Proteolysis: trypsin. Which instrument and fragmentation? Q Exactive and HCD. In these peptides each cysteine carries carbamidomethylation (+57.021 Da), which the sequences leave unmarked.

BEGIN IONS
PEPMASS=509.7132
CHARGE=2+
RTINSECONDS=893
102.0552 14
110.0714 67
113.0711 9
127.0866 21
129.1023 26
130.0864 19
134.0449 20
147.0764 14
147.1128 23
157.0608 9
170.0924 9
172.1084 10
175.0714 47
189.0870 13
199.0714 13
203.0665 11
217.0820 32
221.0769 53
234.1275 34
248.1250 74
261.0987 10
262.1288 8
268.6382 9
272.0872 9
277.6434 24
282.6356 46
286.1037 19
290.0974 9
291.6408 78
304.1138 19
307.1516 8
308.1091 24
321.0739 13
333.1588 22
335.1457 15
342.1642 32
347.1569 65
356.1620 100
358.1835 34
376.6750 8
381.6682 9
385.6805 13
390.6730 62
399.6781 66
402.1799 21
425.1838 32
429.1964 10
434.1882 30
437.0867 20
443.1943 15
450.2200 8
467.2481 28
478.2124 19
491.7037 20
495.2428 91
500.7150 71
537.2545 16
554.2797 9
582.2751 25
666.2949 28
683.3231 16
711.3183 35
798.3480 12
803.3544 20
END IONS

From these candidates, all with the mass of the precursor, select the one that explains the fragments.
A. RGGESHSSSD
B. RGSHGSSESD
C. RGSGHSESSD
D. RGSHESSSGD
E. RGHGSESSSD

It is C, RGSGHSESSD. The b and y ion matches total 8 for A, 9 for B, 13 for C, 2 for D and 10 for E.

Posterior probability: 99%
Annotation:
134.0449 y1
221.0769 y2
308.1091 y3
358.1835 b4
495.2428 b5
248.1250 b5++
582.2751 b6
291.6408 b6++
711.3183 b7
356.1620 b7++
798.3480 b8
399.6781 b8++
443.1943 b9++
203.0665 y2-H2O
290.0974 y3-H2O
478.2124 b5-NH3
282.6356 b6-H2O++
347.1569 b7-H2O++
390.6730 b8-H2O++
434.1882 b9-H2O++
467.2481 a5
554.2797 a6
683.3231 a7
147.0764 internal-SS-CO
157.0608 internal-SS-H2O
175.0714 internal-SS
189.0870 internal-SE-CO
199.0714 internal-SE-H2O
217.0820 internal-SE
286.1037 internal-SES-H2O
304.1138 internal-SES
102.0552 imm(E)
110.0714 imm(H)